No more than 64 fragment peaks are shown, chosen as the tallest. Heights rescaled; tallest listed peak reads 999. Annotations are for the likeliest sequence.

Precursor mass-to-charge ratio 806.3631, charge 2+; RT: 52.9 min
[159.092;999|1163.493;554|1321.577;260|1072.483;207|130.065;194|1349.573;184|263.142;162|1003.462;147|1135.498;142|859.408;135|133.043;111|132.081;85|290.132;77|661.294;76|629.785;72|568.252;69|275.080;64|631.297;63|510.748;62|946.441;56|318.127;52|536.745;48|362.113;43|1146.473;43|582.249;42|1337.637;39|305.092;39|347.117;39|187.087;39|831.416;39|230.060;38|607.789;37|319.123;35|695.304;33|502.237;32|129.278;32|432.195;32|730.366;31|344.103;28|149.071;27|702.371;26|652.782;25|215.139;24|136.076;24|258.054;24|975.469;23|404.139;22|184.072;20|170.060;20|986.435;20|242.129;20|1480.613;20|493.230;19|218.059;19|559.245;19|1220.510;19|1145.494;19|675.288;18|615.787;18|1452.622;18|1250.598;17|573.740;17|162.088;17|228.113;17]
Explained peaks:
a1: 133.043
imm. W: 159.092
internal-GC[+57.0215]: 218.059
b2-NH3: 258.054
y2: 263.142
b2: 275.080
internal-WM-CO: 290.132
internal-SGC[+57.0215]: 305.092
internal-WM: 318.127
internal-C[+57.0215]W-CO: 319.123
b3-H2O: 344.103
internal-C[+57.0215]W: 347.117
b3: 362.113
internal-GC[+57.0215]W: 404.139
b9-H2O^2: 493.230
b9^2: 502.237
b10-NH3^2: 573.740
b10^2: 582.249
b5: 631.297
b11^2: 675.288
a6: 702.371
b6: 730.366
a7: 831.416
b7: 859.408
b8: 946.441
a9: 975.469
b9-NH3: 986.435
b9: 1003.462
a10: 1135.498
b10-NH3: 1146.473
b10: 1163.493
y10: 1250.598
a11: 1321.577
y11: 1337.637
b11: 1349.573
a12: 1452.622
b12: 1480.613
Assignment: C[+57.0215]NSIRVESGC[+57.0215]WML, 0.50; alternatively C[+57.0215]NSIRVESGC[+57.0215]WMI, 0.50

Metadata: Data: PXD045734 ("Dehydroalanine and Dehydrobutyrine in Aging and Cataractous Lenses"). Organism: Homo sapiens. Recorded for this sample: material: lens fiber cells; extract: urea-insoluble fraction; lens region: outer nucleus. enzyme=trypsin. Instrument = Q Exactive; fragmentation = HCD.